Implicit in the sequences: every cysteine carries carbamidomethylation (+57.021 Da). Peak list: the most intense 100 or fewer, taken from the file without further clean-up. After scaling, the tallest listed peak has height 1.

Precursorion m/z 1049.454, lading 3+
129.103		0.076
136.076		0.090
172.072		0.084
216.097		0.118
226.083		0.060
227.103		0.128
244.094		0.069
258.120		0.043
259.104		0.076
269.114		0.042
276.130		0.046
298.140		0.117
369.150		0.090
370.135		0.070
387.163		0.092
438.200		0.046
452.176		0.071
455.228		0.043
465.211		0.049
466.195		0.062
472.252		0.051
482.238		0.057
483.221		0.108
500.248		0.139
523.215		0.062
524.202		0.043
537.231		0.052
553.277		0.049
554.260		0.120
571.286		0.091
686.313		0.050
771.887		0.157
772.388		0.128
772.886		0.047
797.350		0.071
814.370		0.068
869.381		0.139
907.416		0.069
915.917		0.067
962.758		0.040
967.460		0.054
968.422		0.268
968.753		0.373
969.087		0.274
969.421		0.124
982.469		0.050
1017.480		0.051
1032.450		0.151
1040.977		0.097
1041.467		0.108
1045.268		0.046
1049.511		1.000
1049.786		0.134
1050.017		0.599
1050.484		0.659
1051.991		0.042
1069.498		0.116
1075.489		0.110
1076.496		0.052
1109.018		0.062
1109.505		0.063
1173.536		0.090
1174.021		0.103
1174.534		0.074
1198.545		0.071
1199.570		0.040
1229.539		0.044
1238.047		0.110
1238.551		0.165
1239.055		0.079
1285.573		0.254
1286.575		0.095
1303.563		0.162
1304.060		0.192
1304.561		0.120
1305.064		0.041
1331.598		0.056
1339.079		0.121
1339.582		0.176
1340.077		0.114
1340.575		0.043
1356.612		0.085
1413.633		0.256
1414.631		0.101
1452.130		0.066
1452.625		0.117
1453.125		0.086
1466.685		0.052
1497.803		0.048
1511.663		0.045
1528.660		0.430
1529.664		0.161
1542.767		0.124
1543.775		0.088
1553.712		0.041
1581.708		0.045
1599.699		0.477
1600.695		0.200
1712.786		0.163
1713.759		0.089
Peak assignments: 968.753 y_25+++ 13C | 969.087 y_25+++ 13C2 | 968.422 y_25+++ | 1304.060 y_22++ 13C | 1339.582 y_23++ 13C | 1238.551 y_21++ 13C | 1303.563 y_22++ | 771.887 y_13++ | 772.388 y_13++ 13C | 1542.767 y_13 | 969.421 y_25+++ 13C3 | 1339.079 y_23++ | 1304.561 y_22++ 13C2 | 216.097 a_2 | 298.140 internal PEA | 1452.625 y_25++ 13C | 1340.077 y_23++ 13C2 | 1238.047 y_21++ | 1075.489 y_9 | 1173.536 y_20++ | 1543.775 y_13 13C | 1453.125 y_25++ 13C2 | 1239.055 y_21++ 13C2 | 129.103 y_1-H2O | 452.176 b_4-H2O | 907.416 y_7 | 244.094 b_2 | 1452.130 y_25++ | 523.215 b_5-H2O | 1109.018 y_19++ | 226.083 b_2-H2O | 1076.496 y_9 13C | 772.886 y_13++ 13C2 | 1340.575 y_23++ 13C3 | 524.202 b_5-NH3 | 1305.064 y_22++ 13C3
Best match: ENPEAMEEDDTDEVPEIKPAHFEESMK
Confidence: strong
PTMs: none
Formula: C132H200N32O53S2
Probably mixed in: GNSQLADGASESLHVSNYSY [z=2] - 172.072 b_2 | 259.104 b_3 | 269.114 y_2 | 387.163 b_4 | 500.248 b_5 | 571.286 b_6 | 686.313 b_7 | 814.370 b_9 | 869.381 y_7 | 982.469 y_8 | 1069.498 y_9 | 1198.545 y_10 | 1285.573 y_11 | 1356.612 y_12 | 1413.633 y_13 | 1466.685 b_15 | 1528.660 y_14 | 1599.699 y_15 | 1712.786 y_16

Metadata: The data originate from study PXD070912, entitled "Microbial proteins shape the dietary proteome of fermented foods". The protease used was trypsin. Measured on Orbitrap Exploris 480 (HCD).